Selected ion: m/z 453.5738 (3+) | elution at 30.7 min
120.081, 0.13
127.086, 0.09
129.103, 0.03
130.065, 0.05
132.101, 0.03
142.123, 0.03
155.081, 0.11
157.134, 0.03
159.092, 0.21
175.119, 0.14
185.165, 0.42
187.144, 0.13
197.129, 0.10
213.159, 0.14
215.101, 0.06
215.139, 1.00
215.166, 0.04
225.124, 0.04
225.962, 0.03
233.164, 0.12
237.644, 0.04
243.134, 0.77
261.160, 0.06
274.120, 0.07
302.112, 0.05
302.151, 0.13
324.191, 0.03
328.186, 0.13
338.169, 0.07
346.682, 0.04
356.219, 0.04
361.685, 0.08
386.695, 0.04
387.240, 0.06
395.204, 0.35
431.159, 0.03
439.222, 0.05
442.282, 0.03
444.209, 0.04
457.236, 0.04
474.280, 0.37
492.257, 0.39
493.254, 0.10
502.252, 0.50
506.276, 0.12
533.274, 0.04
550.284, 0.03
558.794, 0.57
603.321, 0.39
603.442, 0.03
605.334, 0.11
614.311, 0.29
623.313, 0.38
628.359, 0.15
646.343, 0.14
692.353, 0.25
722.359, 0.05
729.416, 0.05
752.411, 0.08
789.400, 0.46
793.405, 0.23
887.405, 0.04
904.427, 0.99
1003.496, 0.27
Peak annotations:
* 159.092 = imm(W)
* 175.119 = y1
* 185.165 = int LV-CO
* 213.159 = int LV
* 215.101 = int VD
* 215.139 = a2
* 225.124 = b2-H2O
* 237.644 = y4 2+
* 243.134 = b2
* 274.120 = int DW-CO
* 302.112 = int DW
* 328.186 = int LVD
* 356.219 = b3
* 386.695 = y6-NH3 2+
* 395.204 = y6 2+
* 431.159 = int DWE
* 444.209 = y7-NH3 2+
* 474.280 = y4
* 502.252 = y8 2+
* 550.284 = y9-NH3 2+
* 558.794 = y9 2+
* 603.321 = y5
* 614.311 = y10-H2O 2+
* 623.313 = y10 2+
* 789.400 = y6
* 887.405 = y7-NH3
* 904.427 = y7
* 1003.496 = y8
Ranked matches:
* IELVDWEGNKR (0.99)
Modified residues: none
Monoisotopic mass: 1357.6990 Da
Error: +0.4 ppm
Share of listed intensity explained: 71%
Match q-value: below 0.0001
Measured neutral mass: 1357.700 Da

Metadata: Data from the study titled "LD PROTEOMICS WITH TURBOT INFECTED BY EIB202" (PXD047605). The sample was prepared from Scophthalmus maximus. Turbot were injected intraperitoneally with PBS, live Edwardsiella piscicida EIB202, or inactivated EIB202 to test how immune stimulation changes the liver lipid droplet proteome. Liver lipid droplets were isolated 48 hours after injection and analysed by label-free quantitative proteomics. Conditions of this sample: material: liver lipid droplets; time: 48 hours post-injection; treatment: PBS injection (control). The digestion used trypsin. Instrument: Q Exactive HF, HCD.